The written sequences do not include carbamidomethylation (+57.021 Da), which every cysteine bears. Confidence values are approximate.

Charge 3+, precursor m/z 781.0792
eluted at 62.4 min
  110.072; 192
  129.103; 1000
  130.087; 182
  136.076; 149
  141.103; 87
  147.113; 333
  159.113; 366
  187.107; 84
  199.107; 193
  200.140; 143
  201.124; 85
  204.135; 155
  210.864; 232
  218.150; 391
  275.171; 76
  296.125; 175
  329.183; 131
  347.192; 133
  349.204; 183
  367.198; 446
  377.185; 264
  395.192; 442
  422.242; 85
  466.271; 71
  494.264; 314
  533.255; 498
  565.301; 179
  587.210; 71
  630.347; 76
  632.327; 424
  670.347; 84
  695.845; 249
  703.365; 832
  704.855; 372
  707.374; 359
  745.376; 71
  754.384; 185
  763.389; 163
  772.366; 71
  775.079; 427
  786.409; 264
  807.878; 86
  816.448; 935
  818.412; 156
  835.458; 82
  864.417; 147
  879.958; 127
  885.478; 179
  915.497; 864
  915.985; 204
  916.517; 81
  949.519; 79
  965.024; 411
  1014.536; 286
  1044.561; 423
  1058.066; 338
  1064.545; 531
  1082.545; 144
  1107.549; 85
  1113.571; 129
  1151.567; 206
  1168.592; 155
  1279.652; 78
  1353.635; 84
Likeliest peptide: EPSVVAIRDDSKEVLAVGEEAK (prob. 99%)
Modifications: none; Elemental formula: C100H169N27O37; Calculated monoisotopic mass: 2340.2173 Da; Bond coverage: 15 of 21; From protein: Cell shape-determining protein MreB (mreB2, Q18B05); Protein positions: 44-65; Species: Clostridioides difficile; Measured neutral mass: 2340.216 Da; Order not fixed by the main ion series: E1-P2, V5-A6, I7-R8, S11-K12, G18-E19
Peak labels: 147.113 (y(1)), 218.150 (y(2)), 347.192 (y(3)), 533.255 (y(5)), 632.327 (y(6)), 703.365 (y(7)), 816.448 (y(8)), 915.497 (y(9)), 1044.561 (y(10)), 630.347 (y(12)++), 745.376 (y(14)++), 879.958 (y(16)++), 965.024 (y(18)++), 1014.536 (y(19)++), 1058.066 (y(20)++), 1082.545 (b(10)), 763.389 (b(14)++), 129.103 (y(1)-H2O), 130.087 (y(1)-NH3), 200.140 (y(2)-H2O), 201.124 (y(2)-NH3), 329.183 (y(3)-H2O), 296.125 (b(3)-H2O), 395.192 (b(4)-H2O), 494.264 (b(5)-H2O), 565.301 (b(6)-H2O), 835.458 (b(8)-NH3), 949.519 (b(9)-H2O), 1064.545 (b(10)-H2O), 1151.567 (b(11)-H2O), 1279.652 (b(12)-H2O), 704.855 (b(13)-H2O++), 754.384 (b(14)-H2O++), 199.107 (a(2)), 775.079 (p-H2O+++), 159.113 (SV-CO internal), 187.107 (SV internal)

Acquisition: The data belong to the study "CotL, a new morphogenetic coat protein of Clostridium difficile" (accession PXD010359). The sample derives from Clostridioides difficile 630. Sample conditions: strain: 630; material: spores; extract: total spore proteins, urea 8 M. Proteins were digested with trypsin. Acquired on Q Exactive HF with HCD.